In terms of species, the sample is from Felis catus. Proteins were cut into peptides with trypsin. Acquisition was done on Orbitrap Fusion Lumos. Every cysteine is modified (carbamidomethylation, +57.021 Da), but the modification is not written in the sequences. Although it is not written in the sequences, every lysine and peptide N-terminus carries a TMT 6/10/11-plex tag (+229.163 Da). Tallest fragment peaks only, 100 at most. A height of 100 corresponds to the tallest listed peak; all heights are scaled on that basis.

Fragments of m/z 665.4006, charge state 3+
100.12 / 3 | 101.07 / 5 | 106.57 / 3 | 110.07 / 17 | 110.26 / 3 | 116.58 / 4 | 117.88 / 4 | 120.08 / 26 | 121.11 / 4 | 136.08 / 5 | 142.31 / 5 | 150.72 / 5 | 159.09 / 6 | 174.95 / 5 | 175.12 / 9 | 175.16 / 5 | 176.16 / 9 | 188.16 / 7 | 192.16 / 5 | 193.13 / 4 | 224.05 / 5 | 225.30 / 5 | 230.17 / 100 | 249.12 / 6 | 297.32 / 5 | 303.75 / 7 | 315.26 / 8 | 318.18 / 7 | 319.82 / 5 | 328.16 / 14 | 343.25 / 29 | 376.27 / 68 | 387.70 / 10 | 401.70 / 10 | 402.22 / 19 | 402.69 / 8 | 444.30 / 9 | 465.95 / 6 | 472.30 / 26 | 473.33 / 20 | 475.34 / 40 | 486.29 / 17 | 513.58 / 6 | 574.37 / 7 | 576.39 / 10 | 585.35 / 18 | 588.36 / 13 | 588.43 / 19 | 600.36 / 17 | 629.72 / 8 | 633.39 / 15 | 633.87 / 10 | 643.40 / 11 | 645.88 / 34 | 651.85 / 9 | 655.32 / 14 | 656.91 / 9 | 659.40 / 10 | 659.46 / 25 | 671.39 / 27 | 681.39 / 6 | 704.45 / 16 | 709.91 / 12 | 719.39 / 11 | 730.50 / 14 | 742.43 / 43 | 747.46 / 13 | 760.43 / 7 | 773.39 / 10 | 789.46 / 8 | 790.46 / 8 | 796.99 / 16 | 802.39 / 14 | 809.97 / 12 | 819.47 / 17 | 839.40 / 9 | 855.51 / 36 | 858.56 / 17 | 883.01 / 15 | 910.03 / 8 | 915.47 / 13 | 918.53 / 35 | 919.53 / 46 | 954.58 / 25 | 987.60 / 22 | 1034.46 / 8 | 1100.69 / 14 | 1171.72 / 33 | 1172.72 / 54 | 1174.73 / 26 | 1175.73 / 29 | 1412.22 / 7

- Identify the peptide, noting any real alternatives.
  GDVAFVKDQTVK
Chance of being right: 99%
Also possible: n/a

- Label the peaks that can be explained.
  376.27 y1, 475.34 y2, 576.39 y3, 704.45 y4, 819.47 y5, 747.46 y9^2, 796.99 y10^2, 402.22 b2, 719.39 b5, 588.36 b7^2, 645.88 b8^2, 709.91 b9^2, 760.43 b10^2, 809.97 b11^2, 659.40 precursor-18^3, 318.18 internal VAF, 101.07 imm Q, 120.08 imm F, 230.17 whole tag
Probably mixed in: LEQAAIVK, charge 2, m/z 665.43; its peaks: 472.30 b2, 588.43 y3, 600.36 b3, 659.46 y4, 671.39 b4, 730.50 y5, 742.43 b5, 855.51 b6, 858.56 y6, 954.58 b7, 987.60 y7